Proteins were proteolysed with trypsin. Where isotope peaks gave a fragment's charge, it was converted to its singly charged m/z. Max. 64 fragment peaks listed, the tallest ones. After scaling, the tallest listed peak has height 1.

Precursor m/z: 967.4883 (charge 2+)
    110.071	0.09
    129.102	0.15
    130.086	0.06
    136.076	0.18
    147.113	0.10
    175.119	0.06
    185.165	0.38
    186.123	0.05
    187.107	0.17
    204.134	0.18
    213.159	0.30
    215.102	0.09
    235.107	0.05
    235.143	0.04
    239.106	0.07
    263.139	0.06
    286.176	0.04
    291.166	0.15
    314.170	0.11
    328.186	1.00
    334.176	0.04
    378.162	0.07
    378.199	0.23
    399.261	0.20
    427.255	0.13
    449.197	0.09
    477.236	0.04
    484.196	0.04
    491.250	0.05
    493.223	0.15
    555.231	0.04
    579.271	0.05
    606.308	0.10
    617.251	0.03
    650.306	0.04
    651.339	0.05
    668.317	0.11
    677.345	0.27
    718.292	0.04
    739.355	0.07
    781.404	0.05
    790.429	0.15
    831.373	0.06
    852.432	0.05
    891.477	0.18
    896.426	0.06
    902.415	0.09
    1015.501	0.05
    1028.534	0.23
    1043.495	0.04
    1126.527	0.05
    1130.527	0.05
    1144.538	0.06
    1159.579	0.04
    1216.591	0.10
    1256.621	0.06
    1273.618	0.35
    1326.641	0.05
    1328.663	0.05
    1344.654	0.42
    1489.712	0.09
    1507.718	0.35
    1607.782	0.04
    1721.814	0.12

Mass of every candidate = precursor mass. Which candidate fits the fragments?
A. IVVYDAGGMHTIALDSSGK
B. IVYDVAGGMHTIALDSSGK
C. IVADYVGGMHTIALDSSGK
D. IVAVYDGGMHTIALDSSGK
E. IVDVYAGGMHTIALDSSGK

E, IVDVYAGGMHTIALDSSGK.

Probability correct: 99%
Peaks accounted for: 110.071 [H immonium]; 129.102 [y1-H2O]; 130.086 [y1-NH3]; 136.076 [Y immonium]; 147.113 [y1]; 185.165 [a2]; 186.123 [y2-H2O]; 187.107 [y2-NH3]; 204.134 [y2]; 213.159 [b2]; 215.102 [internal VD]; 235.107 [internal YA]; 235.143 [internal VY-CO]; 263.139 [internal VY]; 286.176 [internal TIA]; 291.166 [y3]; 314.170 [internal VDV]; 328.186 [b3]; 334.176 [internal VYA]; 378.199 [y4]; 399.261 [a4]; 427.255 [b4]; 477.236 [internal VDVY]; 493.223 [y5]; 606.308 [y6]; 677.345 [y7]; 790.429 [y8]; 891.477 [y9]; 1015.501 [a10]; 1028.534 [y10]; 1043.495 [b10]; 1126.527 [b11-H2O]; 1144.538 [b11]; 1159.579 [y11]; 1216.591 [y12]; 1273.618 [y13]; 1326.641 [y14-H2O]; 1328.663 [b13]; 1344.654 [y14]; 1489.712 [y15-H2O]; 1507.718 [y15]; 1721.814 [y17]